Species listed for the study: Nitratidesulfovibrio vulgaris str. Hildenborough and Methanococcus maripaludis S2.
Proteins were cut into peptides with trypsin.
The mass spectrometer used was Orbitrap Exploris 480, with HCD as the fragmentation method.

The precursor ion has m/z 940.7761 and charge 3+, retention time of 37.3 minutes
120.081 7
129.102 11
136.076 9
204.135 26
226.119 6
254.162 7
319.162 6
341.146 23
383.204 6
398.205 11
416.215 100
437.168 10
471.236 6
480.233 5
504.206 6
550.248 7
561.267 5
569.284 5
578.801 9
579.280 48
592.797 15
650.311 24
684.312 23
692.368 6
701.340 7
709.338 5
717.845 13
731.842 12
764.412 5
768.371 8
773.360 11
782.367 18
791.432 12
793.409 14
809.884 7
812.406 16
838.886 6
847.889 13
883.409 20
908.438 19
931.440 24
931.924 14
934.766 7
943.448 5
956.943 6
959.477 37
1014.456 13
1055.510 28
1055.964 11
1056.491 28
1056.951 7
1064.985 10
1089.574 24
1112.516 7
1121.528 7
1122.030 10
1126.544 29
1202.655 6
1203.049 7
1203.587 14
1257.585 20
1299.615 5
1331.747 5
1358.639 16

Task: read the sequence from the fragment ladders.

Since the precursor at m/z 940.7761 has charge 3+, its neutral mass is 2819.306 Da.

y series, C-terminal end first, starting from the mass of water plus a proton (19.018):
y2 204.135: +185.117 = tentatively G + K, order unknown
y3 319.162: +115.027 = D
y4 416.215: +97.053 = P
y5 579.280: +163.065 = Y
y6 692.368: +113.088 = L/I
y7 793.409: +101.041 = T
y8 908.438: +115.029 = D
y9 1055.510: +147.072 = F
y10 1126.544: +71.034 = A
y11 1257.585: +131.041 = M
y12 1358.639: +101.054 = T
End of the y ladder to MH+: 1461.67 = unidentified residues

Here is the b series, read from the N-terminus and starting from a proton (1.007):
b2 254.162: +253.155 = tentatively P + R, order unknown
b3 383.204: +129.042 = E
b4 569.284: +186.080 = W
b5 684.312: +115.028 = D
b6 812.406: +128.094 = K
b7 959.477: +147.071 = F
b 1299.615: +340.138 = unidentified residues

Between the cleavages of b 1299.615 and y 1358.639, by the precursor mass: 163.07 = Y

Combined: <gap 253.155>EWDKF<gap 340.138>YTMAFDTLYPD<gap 185.117>. These steps give only the mass of each gap. Each L may be isoleucine.

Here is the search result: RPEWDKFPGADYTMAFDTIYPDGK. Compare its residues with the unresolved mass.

The gap of 253.155 is RP, calculated 253.154.
The gap of 340.138 is PGAD, calculated 340.138.
The gap of 185.117 is GK, calculated 185.116.
The whole peptide comes to 2819.290 Da, against 2819.306 measured.

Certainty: 0.99
Ions assigned:
  204.135 y2 +GK
  319.162 y3 +D
  416.215 y4 +P
  579.280 y5 +Y
  692.368 y6 +I
  793.409 y7 +T
  908.438 y8 +D
  1055.510 y9 +F
  1126.544 y10 +A
  1257.585 y11 +M
  1358.639 y12 +T
  254.162 b2 +RP
  383.204 b3 +E
  569.284 b4 +W
  684.312 b5 +D
  812.406 b6 +K
  959.477 b7 +F
  592.797 b10++ +PGA
  1299.615 b11 +D
  650.311 b11++
  731.842 b12++ +Y
  782.367 b13++ +T
  847.889 b14++ +M
  883.409 b15++ +A
  956.943 b16++ +F
  1014.456 b17++ +D
  1064.985 b18++ +T
  1121.528 b19++ +I
  1203.049 b20++ +Y
  129.102 y1-H2O
  398.205 y4-H2O
  561.267 y5-H2O
  471.236 b7-H2O++
  773.360 b13-H2O++
  838.886 b14-H2O++
  1055.964 b18-H2O++
  1112.516 b19-H2O++
  934.766 precursor-H2O+++
  226.119 PGA internal
  341.146 PGAD internal
  120.081 immonium F
  136.076 immonium Y
  1122.030 b19++ M+1
Likely also present: SSDFIKIPIDHFFSVK (2+), giving b4 437.168, y6 764.412, b7 791.432, y9 1089.574, y10 1202.655